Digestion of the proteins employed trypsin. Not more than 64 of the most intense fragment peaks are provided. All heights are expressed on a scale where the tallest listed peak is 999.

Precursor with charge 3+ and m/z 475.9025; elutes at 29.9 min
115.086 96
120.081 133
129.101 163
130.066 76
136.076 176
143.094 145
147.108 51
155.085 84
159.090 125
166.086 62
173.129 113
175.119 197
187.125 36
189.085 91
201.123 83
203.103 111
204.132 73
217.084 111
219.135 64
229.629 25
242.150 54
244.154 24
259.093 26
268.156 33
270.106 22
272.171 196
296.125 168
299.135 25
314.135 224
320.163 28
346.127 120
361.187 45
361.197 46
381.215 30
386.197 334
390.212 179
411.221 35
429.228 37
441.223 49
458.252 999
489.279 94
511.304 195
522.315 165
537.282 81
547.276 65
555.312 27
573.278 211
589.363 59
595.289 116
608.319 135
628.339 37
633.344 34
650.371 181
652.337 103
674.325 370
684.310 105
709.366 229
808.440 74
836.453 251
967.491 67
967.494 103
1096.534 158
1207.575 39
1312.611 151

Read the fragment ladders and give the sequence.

The precursor, m/z 475.9025 with charge state 3+, has neutral mass 1424.686 Da.

y ions: C-terminus first, starting mass water plus a proton (19.018):
y1 175.119: +156.101 = R
y2 272.171: +97.052 = P
y4 522.315: +250.144 = a gap that could be H + L/I
y5 650.371: +128.056 = Q
y6 836.453: +186.082 = W
y7 967.494: +131.041 = M
y8 1096.534: +129.040 = E
y10 1312.611: +216.077 = a gap that could be C + L/I, or D + T, or E + S
Interval from the last y ion to the full peptide (MH+): 113.08 = L/I

What the steps support is L<gap 216.077>EMWQ<gap 250.144>PR; they leave the rest open. Leu and Ile weigh the same, so both are written L.

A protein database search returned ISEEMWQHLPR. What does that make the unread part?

216.077: SE, 216.075 by calculation
250.144: HL, 250.143 by calculation
The peptide's calculated mass is 1424.687 Da.

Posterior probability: 99%
Fragment annotation:
* 175.119 = y1
* 272.171 = y2
* 522.315 = y4
* 650.371 = y5
* 836.453 = y6
* 967.494 = y7
* 1096.534 = y8
* 1312.611 = y10
* 201.123 = b2
* 633.344 = y5-NH3
* 1207.575 = y9-H2O
* 173.129 = a2
* 346.127 = int. SEE
* 159.090 = imm W